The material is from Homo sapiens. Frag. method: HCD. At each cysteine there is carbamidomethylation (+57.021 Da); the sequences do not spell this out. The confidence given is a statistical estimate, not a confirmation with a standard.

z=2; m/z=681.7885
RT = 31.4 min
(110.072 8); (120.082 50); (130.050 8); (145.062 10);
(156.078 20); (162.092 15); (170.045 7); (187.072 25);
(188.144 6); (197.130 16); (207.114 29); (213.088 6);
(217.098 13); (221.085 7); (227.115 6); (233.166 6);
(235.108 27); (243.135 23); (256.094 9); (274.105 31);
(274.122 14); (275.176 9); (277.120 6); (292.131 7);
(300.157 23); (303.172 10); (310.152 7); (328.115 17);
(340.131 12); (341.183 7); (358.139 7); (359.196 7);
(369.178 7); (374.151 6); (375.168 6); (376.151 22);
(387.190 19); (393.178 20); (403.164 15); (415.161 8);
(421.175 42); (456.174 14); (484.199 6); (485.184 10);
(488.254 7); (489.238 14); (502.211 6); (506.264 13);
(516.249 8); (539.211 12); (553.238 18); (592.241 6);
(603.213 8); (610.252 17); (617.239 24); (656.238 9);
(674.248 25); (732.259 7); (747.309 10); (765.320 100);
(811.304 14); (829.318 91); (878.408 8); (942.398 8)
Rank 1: FSGEIPDDQM[Oxidation]AH (confident)
Modified residues: oxidation on M10; Bond coverage: 10 of 11; Protein: Zinc finger FYVE domain-containing protein 1 (ZFYVE1, Q9HBF4); Species: Homo sapiens; Measured neutral mass: 1361.562 Da; Order not fixed by the main ion series: F1-S2
Peak identities: 110.072: imm(H); 120.082: imm(F); 145.062: int. SG; 156.078: y1; 187.072: int. GE; 207.114: a2; 213.088: int. PD; 217.098: b2-H2O; 227.115: y2; 235.108: b2; 243.135: int. EI; 256.094: int. SGE-H2O; 274.105: int. SGE; 274.122: b3-H2O; 292.131: b3; 300.157: int. GEI; 310.152: y3-CH4SO; 328.115: int. PDD; 374.151: y3; 387.190: int. SGEI; 393.178: a4; 403.164: b4-H2O; 415.161: y7++; 421.175: b4; 456.174: int. PDDQ; 484.199: y4-H2O; 485.184: y4-NH3; 502.211: y4; 516.249: b5-H2O; 553.238: y5-CH4SO; 603.213: int. PDDQM[Oxidation]; 617.239: y5; 674.248: int. PDDQM[Oxidation]A; 732.259: y6; 765.320: y7-CH4SO; 811.304: y7-H2O; 829.318: y7; 878.408: y8-CH4SO; 942.398: y8